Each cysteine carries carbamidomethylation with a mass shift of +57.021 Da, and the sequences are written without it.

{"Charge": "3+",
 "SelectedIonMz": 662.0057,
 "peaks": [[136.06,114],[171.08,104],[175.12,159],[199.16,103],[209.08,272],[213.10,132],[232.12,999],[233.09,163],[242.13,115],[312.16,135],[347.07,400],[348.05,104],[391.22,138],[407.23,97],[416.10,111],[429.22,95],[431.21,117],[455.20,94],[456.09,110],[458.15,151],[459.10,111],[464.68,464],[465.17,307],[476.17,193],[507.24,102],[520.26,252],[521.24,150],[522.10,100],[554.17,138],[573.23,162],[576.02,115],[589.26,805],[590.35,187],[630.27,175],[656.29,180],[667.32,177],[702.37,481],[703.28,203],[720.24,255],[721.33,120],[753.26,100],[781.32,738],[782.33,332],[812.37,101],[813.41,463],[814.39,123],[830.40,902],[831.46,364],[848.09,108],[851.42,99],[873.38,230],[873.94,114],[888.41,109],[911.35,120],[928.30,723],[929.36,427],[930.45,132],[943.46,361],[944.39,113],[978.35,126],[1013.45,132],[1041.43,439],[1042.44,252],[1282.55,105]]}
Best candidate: AHPDVFNM(+15.99)LLQILEDGR - 99%
Molecular formula: C87H138N24O27S; Theoretical neutral mass: 1982.9884 Da; Error: +3.5 ppm; Share of listed intensity explained: 71%; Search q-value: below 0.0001; From protein: ATPase AAA-2 (Tery_2437, Q112C2); Location: 623-639; Observed mass: 1982.995 Da; Order not shown by the fragments: A1-H2, P3-V5
Peak assignments: 175.12 = y1; 232.12 = y2; 347.07 = y3; 476.17 = y4; 589.26 = y5; 702.37 = y6; 830.40 = y7; 943.46 = y8; 888.41 = y15^2; 209.08 = b2; 520.26 = b5; 667.32 = b6; 781.32 = b7; 391.22 = b7^2; 928.30 = b8; 464.68 = b8^2; 1041.43 = b9; 1282.55 = b11; 458.15 = y4-H2O; 812.37 = y7-H2O; 813.41 = y7-NH3; 911.35 = b8-NH3; 656.29 = precursor-H2O^3; 590.35 = y5 M+1; 703.28 = y6 M+1; 782.33 = b7 M+1; 814.39 = y7-NH3 M+1; 831.46 = y7 M+1; 929.36 = b8 M+1; 944.39 = y8 M+1; 1042.44 = b9 M+1

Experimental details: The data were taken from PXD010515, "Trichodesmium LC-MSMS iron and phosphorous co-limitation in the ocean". The sample originates from Trichodesmium erythraeum IMS101. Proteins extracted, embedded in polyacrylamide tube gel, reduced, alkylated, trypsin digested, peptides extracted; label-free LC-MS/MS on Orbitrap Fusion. Recorded for this sample: strain: IMS101. The proteins had been digested by trypsin. Tandem mass spectra were obtained on Orbitrap Fusion. The fragment scans are low resolution (about ±0.5 m/z).